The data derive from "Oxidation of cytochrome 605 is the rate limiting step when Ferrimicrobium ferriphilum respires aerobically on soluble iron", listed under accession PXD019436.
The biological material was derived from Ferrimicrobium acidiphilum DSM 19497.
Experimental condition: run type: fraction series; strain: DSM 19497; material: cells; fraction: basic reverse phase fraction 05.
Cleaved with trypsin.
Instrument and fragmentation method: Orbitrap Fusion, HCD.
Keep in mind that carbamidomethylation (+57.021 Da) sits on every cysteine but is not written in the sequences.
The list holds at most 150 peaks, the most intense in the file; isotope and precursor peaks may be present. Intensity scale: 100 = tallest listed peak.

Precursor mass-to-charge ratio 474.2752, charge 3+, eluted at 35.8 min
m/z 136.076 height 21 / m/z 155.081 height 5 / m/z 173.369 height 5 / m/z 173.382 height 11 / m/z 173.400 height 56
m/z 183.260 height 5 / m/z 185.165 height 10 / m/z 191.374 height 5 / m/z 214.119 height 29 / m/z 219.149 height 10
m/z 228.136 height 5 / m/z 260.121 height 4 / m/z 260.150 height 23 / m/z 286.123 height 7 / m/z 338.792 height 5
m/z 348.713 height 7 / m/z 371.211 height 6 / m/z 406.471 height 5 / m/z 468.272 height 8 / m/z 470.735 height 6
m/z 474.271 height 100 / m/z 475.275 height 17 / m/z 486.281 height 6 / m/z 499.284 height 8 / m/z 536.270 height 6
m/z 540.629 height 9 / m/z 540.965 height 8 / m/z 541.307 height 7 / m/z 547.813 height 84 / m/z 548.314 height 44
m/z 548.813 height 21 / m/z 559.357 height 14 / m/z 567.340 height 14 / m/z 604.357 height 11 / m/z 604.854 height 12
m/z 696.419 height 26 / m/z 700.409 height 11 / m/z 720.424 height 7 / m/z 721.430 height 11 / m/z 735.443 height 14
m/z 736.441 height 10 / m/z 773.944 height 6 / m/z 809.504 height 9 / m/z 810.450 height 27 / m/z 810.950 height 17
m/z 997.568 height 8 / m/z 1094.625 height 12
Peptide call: VNLPGMLHSAILR - very high, 99%
Mods: none
Cleavages seen: 6 of 12
Protein: Carbon monoxide dehydrogenase large chain (cutL2, A0A0D8FV27)
Organism: Ferrimicrobium acidiphilum
Order not fixed by the main ion series: V1-N2, G5-M6, S9-R13
Interpreted peaks: 155.081 = int PG; 214.119 = b2; 228.136 = int NL; 286.123 = int PGM; 348.713 = y6(2+); 468.272 = precursor-H2O(3+); 499.284 = y9(2+); 536.270 = int PGMLH; 547.813 = y10(2+); 548.314 = y10(2+)+i; 548.813 = y10(2+)+2i; 559.357 = y5; 604.357 = y11(2+); 604.854 = y11(2+)+i; 696.419 = y6; 809.504 = y7; 997.568 = y9; 1094.625 = y10